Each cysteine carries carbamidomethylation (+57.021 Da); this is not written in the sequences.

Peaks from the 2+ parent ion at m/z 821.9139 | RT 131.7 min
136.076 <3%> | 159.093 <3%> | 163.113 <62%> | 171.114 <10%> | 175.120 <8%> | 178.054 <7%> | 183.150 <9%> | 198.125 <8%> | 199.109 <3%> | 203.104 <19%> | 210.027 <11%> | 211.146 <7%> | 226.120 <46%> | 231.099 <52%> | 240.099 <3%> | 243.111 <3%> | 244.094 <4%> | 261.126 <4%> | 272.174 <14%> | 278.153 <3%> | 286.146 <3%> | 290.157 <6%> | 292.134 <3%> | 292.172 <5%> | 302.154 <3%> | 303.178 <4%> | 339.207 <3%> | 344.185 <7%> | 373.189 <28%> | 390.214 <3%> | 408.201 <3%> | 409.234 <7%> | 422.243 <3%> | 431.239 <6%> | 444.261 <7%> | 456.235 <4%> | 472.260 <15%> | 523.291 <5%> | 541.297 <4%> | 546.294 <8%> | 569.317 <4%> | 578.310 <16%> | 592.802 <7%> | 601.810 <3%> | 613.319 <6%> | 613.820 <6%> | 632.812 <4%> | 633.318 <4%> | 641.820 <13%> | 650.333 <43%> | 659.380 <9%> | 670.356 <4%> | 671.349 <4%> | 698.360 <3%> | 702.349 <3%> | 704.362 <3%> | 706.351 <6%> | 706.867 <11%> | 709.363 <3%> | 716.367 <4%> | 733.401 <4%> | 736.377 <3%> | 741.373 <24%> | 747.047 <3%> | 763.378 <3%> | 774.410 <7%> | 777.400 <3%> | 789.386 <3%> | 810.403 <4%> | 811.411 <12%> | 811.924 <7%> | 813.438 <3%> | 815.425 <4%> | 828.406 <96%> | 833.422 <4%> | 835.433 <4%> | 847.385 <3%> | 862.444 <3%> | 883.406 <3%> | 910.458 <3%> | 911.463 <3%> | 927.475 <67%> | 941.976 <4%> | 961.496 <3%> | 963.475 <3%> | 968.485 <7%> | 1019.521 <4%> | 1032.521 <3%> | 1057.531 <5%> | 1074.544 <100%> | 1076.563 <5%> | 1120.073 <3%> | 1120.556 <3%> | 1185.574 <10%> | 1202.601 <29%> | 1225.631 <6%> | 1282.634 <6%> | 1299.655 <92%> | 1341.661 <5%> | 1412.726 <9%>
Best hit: TELPQFVSYFQQR [99%]
Intensity explained: 66%
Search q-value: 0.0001
Protein match: Tubulin--tyrosine ligase-like protein 12 (TTLL12, Q14166)
Position in protein: 395-407
Assigned peaks:
y8 1074.544
y6 828.406
y10 1299.655
y7 927.475
b2 231.099
internal PQ 226.120
y10++ 650.333
y9 1202.601
internal PQF 373.189
y5 741.373
a2 203.104
y4 578.310
internal PQFV 472.260
y10-NH3++ 641.820
y11++ 706.867
y9-NH3 1185.574
internal LP-CO 183.150
internal PQ-CO 198.125
y1 175.120
y9-H2O++ 592.802
b3 344.185
internal LP 211.146
y3 431.239
y10-NH3 1282.634
y2 303.178
b6 716.367
y6-H2O 810.403
immonium Y 136.076
b6-H2O 698.360
internal LPQ 339.207
y9++ 601.810

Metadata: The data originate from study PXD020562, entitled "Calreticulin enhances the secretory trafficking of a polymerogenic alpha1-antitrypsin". Sample: Homo sapiens. Proteins were proteolysed with trypsin. Fragmentation was done with HCD.